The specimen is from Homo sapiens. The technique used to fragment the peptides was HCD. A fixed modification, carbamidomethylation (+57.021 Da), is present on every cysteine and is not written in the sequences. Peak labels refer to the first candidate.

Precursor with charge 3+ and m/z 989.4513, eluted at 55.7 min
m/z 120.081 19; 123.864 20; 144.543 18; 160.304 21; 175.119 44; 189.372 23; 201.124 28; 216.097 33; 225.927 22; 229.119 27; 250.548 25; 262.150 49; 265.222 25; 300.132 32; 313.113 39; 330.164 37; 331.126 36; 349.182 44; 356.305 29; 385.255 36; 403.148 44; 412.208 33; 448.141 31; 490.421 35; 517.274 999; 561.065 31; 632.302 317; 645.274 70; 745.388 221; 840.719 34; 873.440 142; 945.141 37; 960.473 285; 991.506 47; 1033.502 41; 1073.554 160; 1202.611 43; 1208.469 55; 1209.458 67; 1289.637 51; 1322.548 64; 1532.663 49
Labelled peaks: 175.119 = y1 +R | 262.150 = y2 +S | 349.182 = y3 +S | 517.274 = y5 +PA | 632.302 = y6 +D | 745.388 = y7 +L | 873.440 = y8 +Q | 960.473 = y9 +S | 1073.554 = y10 +L | 1202.611 = y11 +E | 1289.637 = y12 +S | 229.119 = b2 +LD | 330.164 = b3 +T | 645.274 = b6 +DAE | 1208.469 = b11 | 201.124 = a2 | 216.097 = int(QS) | 313.113 = int(DQS-H2O) | 331.126 = int(DQS) | 403.148 = int(DTDA) | 120.081 = immonium F
Interpretation: LDTDAEGDDFELLDQSELSQLDPASSR
Conf.: very strong
PTMs: none | Chemical formula: C123H192N32O53 | Calculated monoisotopic mass: 2965.3312 Da | Explained intensity: 79% | Precursor neutral mass: 2965.332 Da | Residues the ladder does not order: L1-D2, D4-E6, G7-E11, L12-Q15, P23-A24